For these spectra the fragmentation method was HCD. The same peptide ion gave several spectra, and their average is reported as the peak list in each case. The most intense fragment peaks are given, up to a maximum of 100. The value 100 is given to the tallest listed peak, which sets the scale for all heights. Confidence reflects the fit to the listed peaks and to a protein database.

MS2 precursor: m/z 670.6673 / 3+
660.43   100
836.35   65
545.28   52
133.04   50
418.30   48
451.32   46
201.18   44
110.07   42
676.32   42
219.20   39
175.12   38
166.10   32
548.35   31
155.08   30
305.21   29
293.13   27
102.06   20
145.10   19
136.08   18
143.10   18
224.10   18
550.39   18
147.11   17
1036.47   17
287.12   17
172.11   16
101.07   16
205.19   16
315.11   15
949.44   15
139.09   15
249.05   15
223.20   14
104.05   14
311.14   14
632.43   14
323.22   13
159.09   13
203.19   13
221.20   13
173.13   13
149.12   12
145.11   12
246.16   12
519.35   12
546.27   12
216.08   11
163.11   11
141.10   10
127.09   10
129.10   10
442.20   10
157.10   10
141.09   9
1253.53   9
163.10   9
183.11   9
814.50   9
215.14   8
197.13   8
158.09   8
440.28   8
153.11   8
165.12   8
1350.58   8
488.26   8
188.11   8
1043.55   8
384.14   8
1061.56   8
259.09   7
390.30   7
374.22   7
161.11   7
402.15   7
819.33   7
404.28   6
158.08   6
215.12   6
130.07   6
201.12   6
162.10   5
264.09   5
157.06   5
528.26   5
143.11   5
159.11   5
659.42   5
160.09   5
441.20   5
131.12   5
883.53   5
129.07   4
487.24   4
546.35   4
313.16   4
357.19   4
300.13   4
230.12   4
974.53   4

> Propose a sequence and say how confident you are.
(+304.21)-IEIPGC(+57.02)SLC(+57.02)MGNQAR (confidence 0.99)

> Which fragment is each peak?
b3 at 660.43, y7 at 836.35, y5 at 545.28, imm. C(cam) at 133.04, b1 at 418.30, y6 at 676.32, y1 at 175.12, tag ion at 305.21, imm. E at 102.06, y9 at 1036.47, imm. Q at 101.07, int PGC(+57.02) at 315.11, y8 at 949.44, imm. M at 104.05, a3 at 632.43, y2 at 246.16, a2 at 519.35, y11 at 1253.53, b5 at 814.50, y1-NH3 at 158.09, y12 at 1350.58, y4 at 488.26, b7-H2O at 1043.55, b7 at 1061.56, a1 at 390.30, y3 at 374.22, int PGC(+57.02)S at 402.15, y7-NH3 at 819.33, y5-NH3 at 528.26, y3-NH3 at 357.19, int GNQ at 300.13, b6 at 974.53

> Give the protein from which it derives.
Aconitate hydratase B (acnB, P36683), residues 764 to 778.